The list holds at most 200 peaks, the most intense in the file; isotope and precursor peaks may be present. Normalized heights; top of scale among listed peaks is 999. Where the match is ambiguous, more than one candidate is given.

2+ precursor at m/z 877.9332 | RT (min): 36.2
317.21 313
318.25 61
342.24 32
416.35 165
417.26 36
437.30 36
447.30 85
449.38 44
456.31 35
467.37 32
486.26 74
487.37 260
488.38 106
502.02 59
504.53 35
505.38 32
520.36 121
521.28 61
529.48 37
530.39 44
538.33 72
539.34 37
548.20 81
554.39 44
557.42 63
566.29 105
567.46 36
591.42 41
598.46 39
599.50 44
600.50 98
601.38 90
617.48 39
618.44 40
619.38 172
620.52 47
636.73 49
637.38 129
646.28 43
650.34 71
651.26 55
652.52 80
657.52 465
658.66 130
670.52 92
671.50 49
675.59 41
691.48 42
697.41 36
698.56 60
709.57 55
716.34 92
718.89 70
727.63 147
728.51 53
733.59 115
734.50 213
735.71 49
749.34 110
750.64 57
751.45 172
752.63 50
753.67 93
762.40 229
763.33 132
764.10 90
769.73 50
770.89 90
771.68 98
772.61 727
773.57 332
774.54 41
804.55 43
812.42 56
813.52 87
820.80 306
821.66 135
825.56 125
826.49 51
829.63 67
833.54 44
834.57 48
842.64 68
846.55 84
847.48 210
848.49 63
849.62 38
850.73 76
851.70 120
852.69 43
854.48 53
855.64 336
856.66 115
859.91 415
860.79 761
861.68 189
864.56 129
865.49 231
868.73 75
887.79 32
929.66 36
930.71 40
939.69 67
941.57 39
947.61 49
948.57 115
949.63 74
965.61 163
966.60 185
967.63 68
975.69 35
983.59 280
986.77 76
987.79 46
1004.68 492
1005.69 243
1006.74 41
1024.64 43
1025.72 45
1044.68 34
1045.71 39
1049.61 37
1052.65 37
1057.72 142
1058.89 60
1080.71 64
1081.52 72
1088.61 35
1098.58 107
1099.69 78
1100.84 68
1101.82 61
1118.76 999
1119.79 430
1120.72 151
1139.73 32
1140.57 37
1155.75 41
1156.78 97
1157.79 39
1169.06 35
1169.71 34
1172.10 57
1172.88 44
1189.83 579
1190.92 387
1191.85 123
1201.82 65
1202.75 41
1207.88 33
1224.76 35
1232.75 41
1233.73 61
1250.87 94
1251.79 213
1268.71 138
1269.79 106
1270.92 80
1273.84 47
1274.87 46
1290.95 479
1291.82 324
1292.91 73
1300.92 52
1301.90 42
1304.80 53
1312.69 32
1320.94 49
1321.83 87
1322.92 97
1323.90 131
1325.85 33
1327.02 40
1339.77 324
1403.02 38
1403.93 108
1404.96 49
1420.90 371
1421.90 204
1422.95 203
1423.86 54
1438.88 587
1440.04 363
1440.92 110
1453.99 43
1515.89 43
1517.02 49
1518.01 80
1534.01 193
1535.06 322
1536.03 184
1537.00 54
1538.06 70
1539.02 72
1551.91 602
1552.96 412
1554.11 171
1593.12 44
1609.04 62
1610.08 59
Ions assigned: 317.21 [y(3)] | 416.35 [y(4)] | 417.26 [y(4) iso1] | 447.30 [b(4)-18] | 487.37 [y(5)] | 488.38 [y(5) iso1] | 566.29 [b(5)] | 567.46 [b(5) iso1] | 600.50 [y(6)] | 619.38 [b(6)-18] | 620.52 [b(6)-18 iso1] | 637.38 [b(6)] | 657.52 [y(7)] | 658.66 [y(7) iso1] | 727.63 [y(14)^2] | 734.50 [b(7)-17] | 751.45 [b(7)] | 752.63 [b(7) iso1] | 772.61 [y(8)] | 773.57 [y(8) iso1] | 864.56 [b(8)-18] | 865.49 [b(8)-17] | 965.61 [b(9)-18] | 966.60 [b(9)-17] | 967.63 [b(9)-17 iso1] | 983.59 [b(9)] | 986.77 [y(10)-18] | 987.79 [y(10)-18 iso1] | 1004.68 [y(10)] | 1005.69 [y(10) iso1] | 1098.58 [b(10)] | 1099.69 [b(10) iso1] | 1118.76 [y(11)] | 1119.79 [y(11) iso1] | 1189.83 [y(12)] | 1190.92 [y(12) iso1] | 1268.71 [b(12)] | 1269.79 [b(12) iso1] | 1273.84 [y(13)-17] | 1274.87 [y(13)-17 iso1] | 1290.95 [y(13)] | 1291.82 [y(13) iso1] | 1339.77 [b(13)] | 1438.88 [b(14)] | 1440.04 [b(14) iso1] | 1453.99 [y(14)] | 1551.91 [b(15)] | 1552.96 [b(15) iso1]
Potential peptides:
1) VDSYTANMTN(deam)GIAVIGK [0.99]
Formula: C75H123N19O27S
Calculated mass: 1753.8557 Da
Mass error: -2.2 ppm
Share of listed intensity explained: 48%
Bonds covered: 12 of 16
Residues whose order the peaks leave open: V1-S3, M8-T9, G16-K17

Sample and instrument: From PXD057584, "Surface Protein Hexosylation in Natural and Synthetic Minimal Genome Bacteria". Species in the dataset: Mycoplasmoides genitalium G37 and Mycoplasma mycoides subsp. capri str. GM12. Sample details: strain: JCVI-Syn3A; material: membrane-enriched cell fraction; genotype: synthetic minimal genome; medium: SP4 medium with 3 mg/mL maltose; time: stationary phase; extract: trypsin/Lys-C digest, C18 cleanup. Enzyme used for proteolysis: trypsin. Instrument for these spectra: LTQ Orbitrap Velos Pro. Fragment m/z values are accurate only to about 0.5.